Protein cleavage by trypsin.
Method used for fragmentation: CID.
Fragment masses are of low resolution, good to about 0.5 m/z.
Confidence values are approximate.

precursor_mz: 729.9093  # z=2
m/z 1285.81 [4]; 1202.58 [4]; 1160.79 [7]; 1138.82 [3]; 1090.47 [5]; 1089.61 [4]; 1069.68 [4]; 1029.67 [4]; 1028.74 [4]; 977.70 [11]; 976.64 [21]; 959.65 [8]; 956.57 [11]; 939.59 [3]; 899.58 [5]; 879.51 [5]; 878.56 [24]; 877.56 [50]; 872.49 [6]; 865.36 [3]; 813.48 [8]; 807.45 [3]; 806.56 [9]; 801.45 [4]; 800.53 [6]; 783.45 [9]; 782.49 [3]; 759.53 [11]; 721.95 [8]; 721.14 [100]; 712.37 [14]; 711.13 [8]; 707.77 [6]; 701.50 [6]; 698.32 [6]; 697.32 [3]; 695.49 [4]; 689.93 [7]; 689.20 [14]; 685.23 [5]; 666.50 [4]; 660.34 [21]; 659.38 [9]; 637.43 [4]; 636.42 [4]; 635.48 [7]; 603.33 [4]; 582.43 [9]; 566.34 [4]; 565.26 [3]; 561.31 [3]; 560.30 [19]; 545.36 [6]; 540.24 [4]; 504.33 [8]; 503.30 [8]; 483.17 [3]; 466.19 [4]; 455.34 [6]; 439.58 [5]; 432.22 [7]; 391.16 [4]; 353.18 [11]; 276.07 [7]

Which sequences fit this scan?
QGLALVAM[Oxidation]VGAGVTR
Probability: 99%
Alternative assignments: none close

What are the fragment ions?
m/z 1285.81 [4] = ?; 1202.58 [4] = ?; 1160.79 [7] = y12; 1138.82 [3] = ?; 1090.47 [5] = ?; 1089.61 [4] = y11; 1069.68 [4] = ?; 1029.67 [4] = ?; 1028.74 [4] = ?; 977.70 [11] = y10 M+1; 976.64 [21] = y10; 959.65 [8] = y10-NH3; 956.57 [11] = b10; 939.59 [3] = b10-NH3; 899.58 [5] = b9; 879.51 [5] = ?; 878.56 [24] = y9 M+1; 877.56 [50] = y9; 872.49 [6] = ?; 865.36 [3] = ?; 813.48 [8] = ?; 807.45 [3] = y8 M+1; 806.56 [9] = y8; 801.45 [4] = ?; 800.53 [6] = b8; 783.45 [9] = b8-NH3; 782.49 [3] = b8-H2O; 759.53 [11] = ?; 721.95 [8] = ?; 721.14 [100] = prec-H2O++; 712.37 [14] = ?; 711.13 [8] = ?; 707.77 [6] = ?; 701.50 [6] = ?; 698.32 [6] = ?; 697.32 [3] = ?; 695.49 [4] = ?; 689.93 [7] = ?; 689.20 [14] = ?; 685.23 [5] = ?; 666.50 [4] = ?; 660.34 [21] = ?; 659.38 [9] = y7; 637.43 [4] = y13++; 636.42 [4] = ?; 635.48 [7] = b7-H2O; 603.33 [4] = ?; 582.43 [9] = b6; 566.34 [4] = ?; 565.26 [3] = b6-NH3; 561.31 [3] = y6 M+1; 560.30 [19] = y6; 545.36 [6] = y11++; 540.24 [4] = ?; 504.33 [8] = ?; 503.30 [8] = y5; 483.17 [3] = b5; 466.19 [4] = b5-NH3; 455.34 [6] = a5; 439.58 [5] = ?; 432.22 [7] = y4; 391.16 [4] = ?; 353.18 [11] = b4-NH3; 276.07 [7] = y2